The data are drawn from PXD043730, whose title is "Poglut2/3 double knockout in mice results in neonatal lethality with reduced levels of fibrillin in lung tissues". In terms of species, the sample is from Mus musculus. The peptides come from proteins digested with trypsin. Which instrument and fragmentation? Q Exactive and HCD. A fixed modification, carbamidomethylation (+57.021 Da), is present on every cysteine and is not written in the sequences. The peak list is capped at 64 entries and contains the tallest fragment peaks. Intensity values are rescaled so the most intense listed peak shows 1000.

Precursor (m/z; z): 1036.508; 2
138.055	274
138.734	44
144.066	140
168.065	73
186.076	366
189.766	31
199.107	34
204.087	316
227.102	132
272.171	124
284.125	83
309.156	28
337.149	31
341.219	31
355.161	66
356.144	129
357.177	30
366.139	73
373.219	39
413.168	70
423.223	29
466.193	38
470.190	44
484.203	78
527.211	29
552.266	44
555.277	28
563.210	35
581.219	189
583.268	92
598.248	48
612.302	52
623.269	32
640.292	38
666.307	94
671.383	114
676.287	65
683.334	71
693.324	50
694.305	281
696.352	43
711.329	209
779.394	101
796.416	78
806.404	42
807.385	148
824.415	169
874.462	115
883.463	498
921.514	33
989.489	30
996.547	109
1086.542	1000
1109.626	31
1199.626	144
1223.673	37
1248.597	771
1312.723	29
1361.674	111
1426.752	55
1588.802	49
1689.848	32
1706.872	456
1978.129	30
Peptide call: AGPEENLIPDAQVT(O-HexNAc1Hex1)PR [90%]
Calculated monoisotopic mass: 2070.9957 Da
Matched intensity: 62%
Bonds covered: 8 of 15
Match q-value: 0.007
Source protein: Fibulin-2 (Fbln2, P37889)
Position in protein: 320-335
Peak annotations:
138.055  HexNAc fragment
144.066  HexNAc fragment
168.065  HexNAc-2H2O
186.076  HexNAc-H2O
199.107  int TP
204.087  HexNAc
227.102  int PE
272.171  y2
284.125  int GPE
337.149  b4-H2O
341.219  int NLI
355.161  b4
356.144  int PEE
357.177  int ENL
366.139  HexHexNAc
373.219  y3
413.168  int GPEE
466.193  b5-H2O
470.190  int PEEN
484.203  b5
581.219  b6-NH3
583.268  int PEENL
598.248  b6
612.302  int PDAQVT
671.383  y6
683.334  a7
693.324  b7-H2O
694.305  b7-NH3
696.352  int PEENLI
711.329  b7
796.416  a8
806.404  b8-H2O
807.385  b8-NH3
824.415  b8
883.463  y8
996.547  y9
1109.626  y10
1223.673  y11
1706.872  Y0